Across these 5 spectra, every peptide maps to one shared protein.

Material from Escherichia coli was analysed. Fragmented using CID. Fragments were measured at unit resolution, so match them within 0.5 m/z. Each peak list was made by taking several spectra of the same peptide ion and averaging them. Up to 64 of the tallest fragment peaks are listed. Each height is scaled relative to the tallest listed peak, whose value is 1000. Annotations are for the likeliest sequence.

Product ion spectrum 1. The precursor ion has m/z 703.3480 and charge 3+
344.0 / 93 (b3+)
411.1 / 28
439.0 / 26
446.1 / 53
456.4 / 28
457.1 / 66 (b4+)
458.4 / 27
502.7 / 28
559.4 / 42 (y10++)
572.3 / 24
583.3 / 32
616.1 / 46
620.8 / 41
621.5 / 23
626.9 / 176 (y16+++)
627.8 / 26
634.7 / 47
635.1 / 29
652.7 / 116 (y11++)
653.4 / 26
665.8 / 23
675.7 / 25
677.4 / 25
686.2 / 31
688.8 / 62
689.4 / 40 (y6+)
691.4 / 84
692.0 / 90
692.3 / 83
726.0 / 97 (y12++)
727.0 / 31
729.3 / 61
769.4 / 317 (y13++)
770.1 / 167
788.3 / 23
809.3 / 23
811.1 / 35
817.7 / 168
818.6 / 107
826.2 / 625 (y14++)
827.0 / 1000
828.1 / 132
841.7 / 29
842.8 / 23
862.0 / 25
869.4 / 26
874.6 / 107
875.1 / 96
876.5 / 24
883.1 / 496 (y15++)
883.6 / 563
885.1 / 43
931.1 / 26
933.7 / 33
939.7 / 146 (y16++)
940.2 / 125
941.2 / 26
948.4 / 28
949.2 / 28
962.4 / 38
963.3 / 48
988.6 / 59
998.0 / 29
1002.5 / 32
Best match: DDLLNSFWLLDSEKGEAR
Confidence in the match: 99%

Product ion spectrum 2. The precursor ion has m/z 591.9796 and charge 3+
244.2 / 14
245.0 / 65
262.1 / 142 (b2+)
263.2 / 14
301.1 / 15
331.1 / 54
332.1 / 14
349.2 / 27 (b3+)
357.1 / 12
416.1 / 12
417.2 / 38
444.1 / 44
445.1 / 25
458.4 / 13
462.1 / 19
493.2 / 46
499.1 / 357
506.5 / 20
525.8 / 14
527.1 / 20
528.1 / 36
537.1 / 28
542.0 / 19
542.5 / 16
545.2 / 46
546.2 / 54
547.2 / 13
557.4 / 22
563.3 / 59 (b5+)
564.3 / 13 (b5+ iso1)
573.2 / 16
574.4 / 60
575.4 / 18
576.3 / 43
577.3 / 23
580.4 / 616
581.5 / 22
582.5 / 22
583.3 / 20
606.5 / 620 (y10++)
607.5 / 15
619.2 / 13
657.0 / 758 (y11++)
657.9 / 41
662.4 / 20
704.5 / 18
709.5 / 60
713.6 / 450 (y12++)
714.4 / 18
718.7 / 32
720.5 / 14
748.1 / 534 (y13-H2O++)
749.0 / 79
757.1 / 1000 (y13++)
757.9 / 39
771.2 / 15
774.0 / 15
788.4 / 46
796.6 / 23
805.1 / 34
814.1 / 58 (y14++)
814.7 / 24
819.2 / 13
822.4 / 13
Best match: FNSLTPEQQRDVIAR
Confidence in the match: 99%

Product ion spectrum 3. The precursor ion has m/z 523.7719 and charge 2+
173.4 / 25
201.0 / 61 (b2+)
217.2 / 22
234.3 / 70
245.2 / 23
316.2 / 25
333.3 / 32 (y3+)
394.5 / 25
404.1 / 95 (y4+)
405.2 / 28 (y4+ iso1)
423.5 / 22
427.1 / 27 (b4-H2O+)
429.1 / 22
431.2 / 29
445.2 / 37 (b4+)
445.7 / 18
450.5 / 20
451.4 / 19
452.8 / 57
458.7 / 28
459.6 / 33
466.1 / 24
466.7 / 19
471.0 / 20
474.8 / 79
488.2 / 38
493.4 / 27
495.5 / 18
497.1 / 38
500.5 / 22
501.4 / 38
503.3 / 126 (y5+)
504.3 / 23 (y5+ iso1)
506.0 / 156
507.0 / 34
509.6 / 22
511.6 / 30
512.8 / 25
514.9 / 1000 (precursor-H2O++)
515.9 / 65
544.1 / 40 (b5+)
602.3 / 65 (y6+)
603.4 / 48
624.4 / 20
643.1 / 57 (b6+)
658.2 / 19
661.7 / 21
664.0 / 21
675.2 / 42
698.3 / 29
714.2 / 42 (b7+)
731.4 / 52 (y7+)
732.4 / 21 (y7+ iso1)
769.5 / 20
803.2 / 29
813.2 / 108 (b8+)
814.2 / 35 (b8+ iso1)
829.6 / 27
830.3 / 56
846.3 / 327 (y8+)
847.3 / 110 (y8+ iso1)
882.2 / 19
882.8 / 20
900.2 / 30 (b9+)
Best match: AEDEVVAVSK
Confidence in the match: 99%

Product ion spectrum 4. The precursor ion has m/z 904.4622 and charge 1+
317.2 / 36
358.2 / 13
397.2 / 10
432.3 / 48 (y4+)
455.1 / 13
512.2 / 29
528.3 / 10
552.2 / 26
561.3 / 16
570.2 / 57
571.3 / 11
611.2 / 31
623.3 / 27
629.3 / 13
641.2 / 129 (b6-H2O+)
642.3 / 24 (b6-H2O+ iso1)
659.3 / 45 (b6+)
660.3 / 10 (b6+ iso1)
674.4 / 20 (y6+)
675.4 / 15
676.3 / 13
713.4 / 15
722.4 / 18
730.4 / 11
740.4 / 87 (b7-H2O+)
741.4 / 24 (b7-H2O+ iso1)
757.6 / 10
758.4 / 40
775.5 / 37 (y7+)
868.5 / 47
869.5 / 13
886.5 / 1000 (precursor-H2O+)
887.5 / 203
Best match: ETLEDAVK
Confidence in the match: 99%

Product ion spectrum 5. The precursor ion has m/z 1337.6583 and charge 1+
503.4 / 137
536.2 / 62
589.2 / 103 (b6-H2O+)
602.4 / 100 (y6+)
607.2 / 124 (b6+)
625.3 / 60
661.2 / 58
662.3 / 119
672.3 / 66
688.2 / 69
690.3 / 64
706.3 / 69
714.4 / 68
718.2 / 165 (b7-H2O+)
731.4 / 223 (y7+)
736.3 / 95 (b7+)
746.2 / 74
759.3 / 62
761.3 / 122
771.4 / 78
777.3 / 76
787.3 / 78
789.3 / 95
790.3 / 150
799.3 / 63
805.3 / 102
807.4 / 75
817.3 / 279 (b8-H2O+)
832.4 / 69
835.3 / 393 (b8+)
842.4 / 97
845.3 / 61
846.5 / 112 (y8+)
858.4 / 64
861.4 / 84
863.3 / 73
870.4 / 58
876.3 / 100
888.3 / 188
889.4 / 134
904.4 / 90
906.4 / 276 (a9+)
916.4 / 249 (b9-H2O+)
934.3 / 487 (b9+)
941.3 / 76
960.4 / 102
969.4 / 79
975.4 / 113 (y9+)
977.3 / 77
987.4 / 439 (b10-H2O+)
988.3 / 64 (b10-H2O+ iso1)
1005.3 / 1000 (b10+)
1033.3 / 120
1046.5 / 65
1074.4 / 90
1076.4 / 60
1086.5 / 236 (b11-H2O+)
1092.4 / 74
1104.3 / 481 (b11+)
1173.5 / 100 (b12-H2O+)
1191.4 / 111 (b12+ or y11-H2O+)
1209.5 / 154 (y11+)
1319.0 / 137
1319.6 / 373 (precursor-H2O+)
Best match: AGYAEDEVVAVSK
Confidence in the match: 99%

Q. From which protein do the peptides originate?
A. Autonomous glycyl radical cofactor (grcA, P68066).

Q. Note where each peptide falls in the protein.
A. DDLLNSFWLLDSEKGEAR (13-30), AGYAEDEVVAVSK (36-48), AEDEVVAVSK (39-48), ETLEDAVK (81-88), FNSLTPEQQRDVIAR (107-121).

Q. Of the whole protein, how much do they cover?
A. 43% (54 of 127 residues).